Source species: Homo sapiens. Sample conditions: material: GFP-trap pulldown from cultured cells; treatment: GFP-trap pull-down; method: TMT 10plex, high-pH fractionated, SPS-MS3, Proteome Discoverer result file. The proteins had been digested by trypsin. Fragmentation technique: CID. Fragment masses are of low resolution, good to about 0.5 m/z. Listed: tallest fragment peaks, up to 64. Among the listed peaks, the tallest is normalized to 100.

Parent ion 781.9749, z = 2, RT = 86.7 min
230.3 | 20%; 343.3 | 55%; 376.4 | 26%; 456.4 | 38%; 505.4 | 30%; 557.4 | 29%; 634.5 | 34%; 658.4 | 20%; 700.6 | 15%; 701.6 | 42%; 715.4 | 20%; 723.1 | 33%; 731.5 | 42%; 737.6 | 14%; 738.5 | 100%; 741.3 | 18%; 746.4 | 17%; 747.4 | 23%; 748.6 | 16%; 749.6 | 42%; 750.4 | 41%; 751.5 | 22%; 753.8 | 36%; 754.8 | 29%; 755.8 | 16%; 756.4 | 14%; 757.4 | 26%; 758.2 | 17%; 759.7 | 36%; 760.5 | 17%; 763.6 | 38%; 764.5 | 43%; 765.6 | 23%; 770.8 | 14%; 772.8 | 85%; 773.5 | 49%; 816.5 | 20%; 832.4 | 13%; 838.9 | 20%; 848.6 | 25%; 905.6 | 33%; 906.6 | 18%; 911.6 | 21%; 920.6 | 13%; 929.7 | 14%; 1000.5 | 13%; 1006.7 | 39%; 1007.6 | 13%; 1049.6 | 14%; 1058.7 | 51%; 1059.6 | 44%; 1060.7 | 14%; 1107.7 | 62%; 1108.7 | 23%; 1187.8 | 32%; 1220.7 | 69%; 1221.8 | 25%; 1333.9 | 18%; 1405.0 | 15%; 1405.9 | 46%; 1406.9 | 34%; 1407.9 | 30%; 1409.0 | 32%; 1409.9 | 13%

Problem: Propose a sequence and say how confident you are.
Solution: (+229.16)-LLTTGTIEEK(+229.16) - 99%

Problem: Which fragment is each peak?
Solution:
376.4  y1 +K(+229.16)
505.4  y2 +E
634.5  y3 +E
848.6  y5 +TI
905.6  y6 +G
1006.7  y7 +T
1107.7  y8 +T
1220.7  y9 +L
343.3  b1 +(+229.16)-L
456.4  b2 +L
557.4  b3 +T
658.4  b4 +T
715.4  b5 +G
816.5  b6 +T
929.7  b7 +I
1058.7  b8 +E
1187.8  b9 +E
911.6  b7-H2O
772.8  parent-H2O 2+
906.6  y6 13C
1007.6  y7 13C
1108.7  y8 13C
1221.8  y9 13C

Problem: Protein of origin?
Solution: DNA repair and recombination protein RAD54B (RAD54B, Q9Y620), residues 768 to 777.

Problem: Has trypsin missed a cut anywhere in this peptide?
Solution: No.

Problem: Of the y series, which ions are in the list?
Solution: y1, y2, y3, y5, y6, y7, y8 and y9.

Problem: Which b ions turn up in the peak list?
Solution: b1, b2, b3, b4, b5, b6, b7, b8 and b9.